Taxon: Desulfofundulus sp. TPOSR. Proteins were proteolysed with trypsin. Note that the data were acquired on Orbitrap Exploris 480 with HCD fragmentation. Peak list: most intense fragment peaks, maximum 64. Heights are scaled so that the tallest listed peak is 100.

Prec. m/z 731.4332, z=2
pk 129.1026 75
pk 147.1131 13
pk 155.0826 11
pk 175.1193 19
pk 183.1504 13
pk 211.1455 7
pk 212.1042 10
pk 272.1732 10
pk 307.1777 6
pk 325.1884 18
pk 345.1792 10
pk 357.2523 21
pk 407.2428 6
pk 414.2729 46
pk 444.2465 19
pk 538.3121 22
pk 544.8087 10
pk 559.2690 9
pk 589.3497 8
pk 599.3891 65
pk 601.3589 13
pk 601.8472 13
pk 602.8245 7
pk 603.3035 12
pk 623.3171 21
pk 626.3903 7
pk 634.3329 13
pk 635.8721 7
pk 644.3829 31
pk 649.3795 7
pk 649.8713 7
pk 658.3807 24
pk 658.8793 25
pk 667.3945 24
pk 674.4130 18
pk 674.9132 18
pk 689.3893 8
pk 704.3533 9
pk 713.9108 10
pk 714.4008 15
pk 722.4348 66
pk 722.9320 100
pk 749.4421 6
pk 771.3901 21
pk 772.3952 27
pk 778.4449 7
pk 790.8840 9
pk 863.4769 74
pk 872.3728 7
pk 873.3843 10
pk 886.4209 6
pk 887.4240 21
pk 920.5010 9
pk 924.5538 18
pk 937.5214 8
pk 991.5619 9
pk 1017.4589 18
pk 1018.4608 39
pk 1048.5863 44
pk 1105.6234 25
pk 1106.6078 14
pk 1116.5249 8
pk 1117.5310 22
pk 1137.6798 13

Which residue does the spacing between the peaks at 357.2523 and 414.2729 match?
With a residue mass of 57.0215, glycine (G) matches the gap of 57.0206.

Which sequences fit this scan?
{"NPLGRPLDGKGPIK": "near certain"}

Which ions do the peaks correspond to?
722.9320 -> precursor-18^2 13C, 129.1026 -> y1-18, 863.4769 -> b8, 722.4348 -> precursor-18^2, 599.3891 -> y6, 414.2729 -> y4, 1048.5863 -> b10, 1105.6234 -> b11, 658.8793 -> b13^2 13C, 658.3807 -> b13^2, 538.3121 -> b5, 357.2523 -> y3, 674.9132 -> y13^2 13C, 674.4130 -> y13^2, 325.1884 -> b3, 924.5538 -> y9, 1137.6798 -> y11, 147.1131 -> y1, 183.1504 -> int. PL-28, 155.0826 -> int. GP, 212.1042 -> b2, 920.5010 -> b9, 649.8713 -> b13-17^2, 649.3795 -> b13-18^2, 211.1455 -> int. PL, 307.1777 -> b3-18

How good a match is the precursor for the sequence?
Referenced to the computed m/z of 731.4304, the error is +3.8 ppm.